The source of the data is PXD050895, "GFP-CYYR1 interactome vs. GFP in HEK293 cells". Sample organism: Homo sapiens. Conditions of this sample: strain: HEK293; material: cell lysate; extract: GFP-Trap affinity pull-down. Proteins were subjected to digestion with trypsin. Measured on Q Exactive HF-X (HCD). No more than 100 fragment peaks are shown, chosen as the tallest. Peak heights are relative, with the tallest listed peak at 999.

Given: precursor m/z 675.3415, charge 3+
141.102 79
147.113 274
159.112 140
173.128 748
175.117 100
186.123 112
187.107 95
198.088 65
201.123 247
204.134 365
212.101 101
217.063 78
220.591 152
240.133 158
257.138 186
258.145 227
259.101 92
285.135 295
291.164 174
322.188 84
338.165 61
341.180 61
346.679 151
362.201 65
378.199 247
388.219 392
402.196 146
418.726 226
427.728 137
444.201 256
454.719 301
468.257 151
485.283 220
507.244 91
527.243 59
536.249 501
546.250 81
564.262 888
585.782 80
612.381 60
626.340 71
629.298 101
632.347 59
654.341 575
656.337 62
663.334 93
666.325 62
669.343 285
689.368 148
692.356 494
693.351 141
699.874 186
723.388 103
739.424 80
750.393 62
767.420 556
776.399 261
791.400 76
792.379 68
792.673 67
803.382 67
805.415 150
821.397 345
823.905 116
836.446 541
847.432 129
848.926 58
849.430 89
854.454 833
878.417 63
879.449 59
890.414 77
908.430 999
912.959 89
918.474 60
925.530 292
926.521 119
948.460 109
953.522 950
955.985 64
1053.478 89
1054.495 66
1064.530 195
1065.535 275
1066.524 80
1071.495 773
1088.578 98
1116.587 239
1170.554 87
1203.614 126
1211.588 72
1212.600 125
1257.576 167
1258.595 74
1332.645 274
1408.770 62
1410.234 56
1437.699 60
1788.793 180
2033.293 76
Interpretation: (ac)-ACARPLISVYSEKGESSGK
ID confidence: confident, 99%
Modifications: acetylation on the N-terminus; Theoretical neutral mass: 2023.0044 Da; Precursor error: -0.9 ppm; Matched intensity: 70%; Bond coverage: 16 of 18; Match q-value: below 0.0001; Organism: Homo sapiens; Neutral mass: 2023.003 Da; Stretches of unproven order: A3-R4, P5-L6
Marked peaks:
mz,ion
147.113,y1
173.128,internal IS-CO
186.123,y2-H2O
187.107,y2-NH3
201.123,internal IS
204.134,y2
217.063,b2
240.133,internal EK-H2O
258.145,internal EK
291.164,y3
338.165,y7-NH3 2+
346.679,y7 2+
378.199,y4
402.196,y8-H2O 2+
418.726,b8-H2O 2+
427.728,b8 2+
444.201,b4
454.719,y9 2+
468.257,b9-H2O 2+
507.244,y5
527.243,y10-H2O 2+
536.249,y10 2+
546.250,y6-H2O
564.262,y6
585.782,y11 2+
626.340,a6
629.298,y12 2+
654.341,b6
669.343,precursor-H2O 3+
692.356,y7
739.424,a7
750.393,b7-NH3
767.420,b7
803.382,y8-H2O
821.397,y8
823.905,b15 2+
836.446,b8-H2O
854.454,b8
890.414,y9-H2O
908.430,y9
925.530,a9
953.522,b9
955.985,y18 2+
1053.478,y10-H2O
1071.495,y10
1116.587,b10
1170.554,y11
1203.614,b11
1332.645,b12